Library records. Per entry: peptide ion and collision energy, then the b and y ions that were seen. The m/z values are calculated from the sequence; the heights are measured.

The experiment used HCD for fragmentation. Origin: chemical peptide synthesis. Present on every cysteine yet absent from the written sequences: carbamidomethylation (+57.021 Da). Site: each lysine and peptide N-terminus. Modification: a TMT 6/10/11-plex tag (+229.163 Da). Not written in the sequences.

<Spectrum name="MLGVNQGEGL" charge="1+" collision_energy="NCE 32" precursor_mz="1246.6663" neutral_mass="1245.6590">
<Mz>189.123 361.211 474.295 503.246 531.316 617.289 630.385 744.428 872.486 886.463 929.508 1058.550 1115.572</Mz>
<y>3.0 77.0 66.0 4.0 100.0 4.0 86.0 68.0 53.0 8.0 23.0 44.0 19.0</y>
<label>"y2" "b1" "b2" "y5" "b3" "y6" "b4" "b5" "b6" "y9" "b7" "b8" "b9"</label>
</Spectrum>

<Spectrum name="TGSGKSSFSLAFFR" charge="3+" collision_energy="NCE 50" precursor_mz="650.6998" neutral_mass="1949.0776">
<Mz>175.119 322.187 331.218 388.239 445.279 469.256 475.271 488.795 532.311 540.293 605.845 649.361 653.377 705.903 740.409 741.422 887.477 888.490 974.509 1061.542 1210.683 1297.715</Mz>
<y>100.0 16.0 20.0 14.0 15.0 10.0 16.0 11.0 44.0 13.0 20.0 25.0 8.0 3.0 9.0 4.0 7.0 7.0 6.0 10.0 2.0 2.0</y>
<label>"y1" "y2" "b1" "b2" "b5^2" "y3" "b3" "b6^2" "b7^2" "y4" "b8^2" "b9^2" "y5" "b10^2" "y6" "b11^2" "y7" "b13^2" "y8" "y9" "b8" "b9"</label>
</Spectrum>

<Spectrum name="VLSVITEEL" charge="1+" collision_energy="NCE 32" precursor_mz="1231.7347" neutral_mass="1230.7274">
<Mz>261.145 329.239 442.323 491.235 529.355 628.423 741.507 842.555 971.597 1100.640</Mz>
<y>1.0 49.0 48.0 1.0 84.0 100.0 74.0 26.0 22.0 21.0</y>
<label>"y2" "b1" "b2" "y4" "b3" "b4" "b5" "b6" "b7" "b8"</label>
</Spectrum>

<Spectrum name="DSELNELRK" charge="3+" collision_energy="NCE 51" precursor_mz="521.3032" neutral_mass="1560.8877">
<Mz>266.692 323.234 345.197 376.276 432.229 501.319 532.377 561.272 609.356 674.356 788.399 917.441</Mz>
<y>2.0 11.0 50.0 56.0 48.0 3.0 1.0 100.0 2.0 23.0 18.0 6.0</y>
<label>"y2^2" "y3^2" "b1" "y1" "b2" "y6^2" "y2" "b3" "y8^2" "b4" "b5" "b6"</label>
</Spectrum>

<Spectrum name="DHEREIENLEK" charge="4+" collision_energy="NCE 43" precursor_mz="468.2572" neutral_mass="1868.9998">
<Mz>241.632 256.471 299.486 306.153 345.197 376.276 384.204 448.725 482.256 505.318 569.788 611.299 618.402 626.810 767.400 896.442 1138.569</Mz>
<y>7.0 5.0 7.0 5.0 42.0 100.0 31.0 35.0 25.0 46.0 14.0 13.0 2.0 13.0 4.0 1.0 1.0</y>
<label>"b2^2" "b4^3" "b5^3" "b3^2" "b1" "y1" "b4^2" "b5^2" "b2" "y2" "b7^2" "b3" "y3" "b8^2" "b4" "b5" "b7"</label>
</Spectrum>

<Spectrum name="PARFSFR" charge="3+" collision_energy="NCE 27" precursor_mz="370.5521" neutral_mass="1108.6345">
<Mz>175.119 205.113 277.684 278.648 322.187 356.698 392.217 394.734 398.260 409.219 468.269 556.288</Mz>
<y>81.0 6.0 84.0 15.0 32.0 6.0 10.0 72.0 58.0 100.0 80.0 92.0</y>
<label>"y1" "y3^2" "b3^2" "y4^2" "y2" "y5^2" "y6^2" "b5^2" "b2" "y3" "b6^2" "y4"</label>
</Spectrum>

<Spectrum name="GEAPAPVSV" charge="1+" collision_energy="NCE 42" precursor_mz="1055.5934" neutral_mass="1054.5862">
<Mz>205.118 287.192 304.187 401.239 416.234 487.271 584.324 655.361</Mz>
<y>5.0 22.0 1.0 6.0 100.0 50.0 22.0 11.0</y>
<label>"y2" "b1" "y3" "y4" "b2" "b3" "b4" "b5"</label>
</Spectrum>

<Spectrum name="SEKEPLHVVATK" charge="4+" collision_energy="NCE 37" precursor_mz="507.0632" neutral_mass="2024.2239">
<Mz>365.236 376.276 402.255 427.252 460.275 466.776 477.323 493.297 515.303 547.350 548.361 571.845 640.374 647.429 689.908 746.497 1142.682</Mz>
<y>1.0 8.0 3.0 17.0 4.0 19.0 14.0 2.0 12.0 1.0 30.0 100.0 18.0 30.0 1.0 6.0 1.0</y>
<label>"y8^3" "y1" "b3^2" "b7^3" "b8^3" "b4^2" "y2" "b9^3" "b5^2" "y8^2" "y3" "b6^2" "b7^2" "y4" "b8^2" "y5" "b6"</label>
</Spectrum>

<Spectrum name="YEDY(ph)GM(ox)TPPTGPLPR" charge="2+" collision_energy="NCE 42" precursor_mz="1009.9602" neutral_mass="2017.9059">
<Mz>175.119 272.172 369.219 385.256 393.234 417.745 482.309 522.276 539.330 637.303 640.378 737.430 834.483 880.333 935.531 937.354 1084.390</Mz>
<y>13.0 32.0 2.0 2.0 35.0 2.0 14.0 27.0 33.0 56.0 2.0 12.0 100.0 9.0 12.0 14.0 1.0</y>
<label>"y1" "y2" "y7^2" "y3" "b1" "y8^2" "y4" "b2" "y5" "b3" "y6" "y7" "y8" "b4" "y9" "b5" "b6"</label>
</Spectrum>

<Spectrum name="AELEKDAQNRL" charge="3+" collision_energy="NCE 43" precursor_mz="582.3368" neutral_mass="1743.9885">
<Mz>132.102 288.203 301.207 402.246 430.250 515.321 530.305 537.317 543.334 572.834 601.342 601.838 608.353 658.380 672.377 716.369 722.901 729.404 1073.626</Mz>
<y>3.0 6.0 25.0 17.0 43.0 18.0 6.0 8.0 21.0 100.0 69.0 10.0 20.0 17.0 31.0 6.0 5.0 18.0 1.0</y>
<label>"y1" "y2" "b1" "y3" "b2" "b5^2" "y4" "y7^2" "b3" "b6^2" "y5" "y8^2" "b7^2" "y9^2" "b4" "y6" "y10^2" "b9^2" "y7"</label>
</Spectrum>

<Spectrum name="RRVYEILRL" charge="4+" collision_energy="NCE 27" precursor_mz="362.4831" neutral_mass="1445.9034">
<Mz>132.102 181.462 214.485 268.840 288.203 311.854 349.548 387.243 401.287 402.756 439.277 453.276 467.277 514.371 523.819 580.361 643.414 806.477</Mz>
<y>7.0 11.0 2.0 10.0 52.0 80.0 6.0 5.0 100.0 5.0 3.0 8.0 28.0 36.0 12.0 6.0 6.0 4.0</y>
<label>"y1" "b2^3" "b3^3" "b4^3" "y2" "b5^3" "b6^3" "b7^3" "y3" "b4^2" "b8^3" "y7^2" "b5^2" "y4" "b6^2" "b7^2" "y5" "y6"</label>
</Spectrum>

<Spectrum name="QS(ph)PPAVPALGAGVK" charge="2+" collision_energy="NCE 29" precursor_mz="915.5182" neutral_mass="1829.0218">
<Mz>358.229 376.276 475.344 525.227 532.366 603.403 653.408 660.424 773.508 790.370 889.438 941.598 1040.667 1057.528 1111.704 1170.612 1208.756 1305.809 1355.692 1454.761 1472.807</Mz>
<y>26.0 76.0 22.0 47.0 14.0 6.0 14.0 17.0 6.0 3.0 20.0 75.0 8.0 4.0 6.0 2.0 8.0 100.0 3.0 6.0 2.0</y>
<label>"b1" "y1" "y2" "b2" "y3" "y4" "y12^2" "y5" "y6" "b5" "b6" "y8" "y9" "b8" "y10" "b9" "y11" "y12" "b12" "b13" "y13"</label>
</Spectrum>